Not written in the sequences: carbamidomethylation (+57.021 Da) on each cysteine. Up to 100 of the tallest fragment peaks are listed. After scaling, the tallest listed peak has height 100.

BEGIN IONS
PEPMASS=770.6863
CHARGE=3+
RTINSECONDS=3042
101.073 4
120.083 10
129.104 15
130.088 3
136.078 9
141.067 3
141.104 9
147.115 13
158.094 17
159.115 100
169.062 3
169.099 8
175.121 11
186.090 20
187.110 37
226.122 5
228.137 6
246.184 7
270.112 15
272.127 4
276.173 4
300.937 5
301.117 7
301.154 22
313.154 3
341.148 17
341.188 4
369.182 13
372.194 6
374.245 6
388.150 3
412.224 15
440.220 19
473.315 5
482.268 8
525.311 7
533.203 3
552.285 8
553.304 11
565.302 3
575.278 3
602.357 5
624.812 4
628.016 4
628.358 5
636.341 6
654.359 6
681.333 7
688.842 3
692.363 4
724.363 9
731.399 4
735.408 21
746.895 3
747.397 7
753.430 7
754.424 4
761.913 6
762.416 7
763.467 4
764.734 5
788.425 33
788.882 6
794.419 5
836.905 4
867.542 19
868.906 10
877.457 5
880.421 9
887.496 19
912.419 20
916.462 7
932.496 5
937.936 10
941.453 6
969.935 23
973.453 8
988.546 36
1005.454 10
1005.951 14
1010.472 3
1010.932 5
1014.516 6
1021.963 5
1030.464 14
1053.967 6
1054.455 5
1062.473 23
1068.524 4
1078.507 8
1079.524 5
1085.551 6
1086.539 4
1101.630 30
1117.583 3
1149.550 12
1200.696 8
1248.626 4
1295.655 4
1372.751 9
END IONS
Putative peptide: SVNADSCEAQVAHM[+15.9949]IETFER (99%)
Modified residues: oxidation on M14; Calculated mass: 2309.0052 Da; Error: +13.8 ppm; Bonds covered: 17 of 19; Protein: M20/M25/M40 family metallo-hydrolase (RAK27_06580, A0AAW9K1W3); Protein's organism: Carnobacterium maltaromaticum
Peak annotations: {"y1": 175.121, "y3(2+)": 226.122, "y4": 552.285, "y5": 681.333, "y6": 794.419, "y7": 941.453, "y8": 1078.507, "y9": 1149.550, "y9(2+)": 575.278, "y10": 1248.626, "y10(2+)": 624.812, "y11(2+)": 688.842, "y12(2+)": 724.363, "y13(2+)": 788.882, "y14(2+)": 868.906, "y15(2+)": 912.419, "y16(2+)": 969.935, "y17(2+)": 1005.454, "y18(2+)": 1062.473, "b2": 187.110, "b3": 301.154, "b4": 372.194, "y1-NH3": 158.094, "y7-CH4SO": 877.457, "y8-CH4SO": 1014.516, "y9-CH4SO": 1085.551, "y12-CH4SO(2+)": 692.363, "y14-CH4SO(2+)": 836.905, "y15-CH4SO(2+)": 880.421, "y16-CH4SO(2+)": 937.936, "y17-CH4SO(2+)": 973.453, "y18-NH3(2+)": 1053.967, "b2-H2O": 169.099, "a2": 159.115, "internal NAD": 301.117, "internal NADS": 388.150, "imm(Q)": 101.073, "imm(F)": 120.083, "y17(2+) 13C": 1005.951}
Probable second peptide in the scan: APGDVLTVGEEVQVK [z=2] - y1 147.115, y2 246.184, b4 341.148, y3 374.245, b5 440.220, y4 473.315, b6 553.304, y5 602.357, b7 654.359, y6 731.399, y7 788.425, y8 887.496, y9 988.546, y10 1101.630, y11 1200.696, y13 1372.751

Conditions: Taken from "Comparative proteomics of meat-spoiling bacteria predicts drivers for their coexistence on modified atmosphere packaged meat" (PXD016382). Sample details: material: bacterial cells; medium: meat simulation medium; time: exponential growth phase. The digest was prepared with trypsin. Spectra were recorded on Q Exactive HF-X using HCD fragmentation.